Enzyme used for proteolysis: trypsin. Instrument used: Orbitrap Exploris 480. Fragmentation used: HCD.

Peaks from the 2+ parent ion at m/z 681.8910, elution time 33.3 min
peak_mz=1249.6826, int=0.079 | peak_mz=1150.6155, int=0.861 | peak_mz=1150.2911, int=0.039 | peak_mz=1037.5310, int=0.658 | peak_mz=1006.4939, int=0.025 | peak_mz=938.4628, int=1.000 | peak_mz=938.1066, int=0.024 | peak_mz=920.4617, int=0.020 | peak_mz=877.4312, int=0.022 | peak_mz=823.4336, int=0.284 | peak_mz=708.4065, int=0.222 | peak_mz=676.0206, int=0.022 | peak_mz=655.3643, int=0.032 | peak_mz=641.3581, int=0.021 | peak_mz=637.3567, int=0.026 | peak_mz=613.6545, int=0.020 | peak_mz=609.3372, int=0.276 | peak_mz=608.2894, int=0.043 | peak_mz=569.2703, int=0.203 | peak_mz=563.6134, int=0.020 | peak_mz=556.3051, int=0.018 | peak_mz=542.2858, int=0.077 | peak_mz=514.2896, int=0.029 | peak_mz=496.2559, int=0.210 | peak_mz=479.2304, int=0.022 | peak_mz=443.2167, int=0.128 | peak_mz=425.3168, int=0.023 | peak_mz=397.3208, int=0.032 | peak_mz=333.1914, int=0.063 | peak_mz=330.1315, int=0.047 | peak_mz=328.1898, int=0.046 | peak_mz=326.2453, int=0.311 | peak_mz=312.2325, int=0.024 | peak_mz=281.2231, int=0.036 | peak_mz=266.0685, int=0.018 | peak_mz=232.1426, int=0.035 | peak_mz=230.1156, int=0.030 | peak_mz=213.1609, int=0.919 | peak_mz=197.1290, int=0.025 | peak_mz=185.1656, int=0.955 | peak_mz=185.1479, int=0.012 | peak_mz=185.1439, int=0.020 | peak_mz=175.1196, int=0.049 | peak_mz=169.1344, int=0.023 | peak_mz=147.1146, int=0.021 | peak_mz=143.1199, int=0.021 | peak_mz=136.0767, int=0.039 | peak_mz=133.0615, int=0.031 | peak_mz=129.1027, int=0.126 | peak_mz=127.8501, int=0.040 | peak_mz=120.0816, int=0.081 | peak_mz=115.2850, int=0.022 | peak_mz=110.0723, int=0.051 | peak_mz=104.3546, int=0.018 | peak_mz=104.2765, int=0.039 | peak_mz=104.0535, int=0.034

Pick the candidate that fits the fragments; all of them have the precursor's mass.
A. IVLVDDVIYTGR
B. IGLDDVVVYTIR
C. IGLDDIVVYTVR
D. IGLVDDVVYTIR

Final answer: A, IVLVDDVIYTGR.

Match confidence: 99%
Peak assignments: 938.4628 -> y(8), 185.1656 -> a(2), 213.1609 -> b(2), 1150.6155 -> y(10), 1037.5310 -> y(9), 326.2453 -> b(3), 823.4336 -> y(7), 609.3372 -> y(5), 708.4065 -> y(6), 496.2559 -> y(4), 443.2167 -> LVDD internal, 1249.6826 -> y(11), 333.1914 -> y(3), 175.1196 -> y(1), 330.1315 -> VDD internal, 328.1898 -> LVD internal, 136.0767 -> imm(Y), 232.1426 -> y(2), 397.3208 -> a(4), 655.3643 -> b(6), 637.3567 -> b(6)-H2O, 312.2325 -> VLV internal, 425.3168 -> b(4), 479.2304 -> y(4)-NH3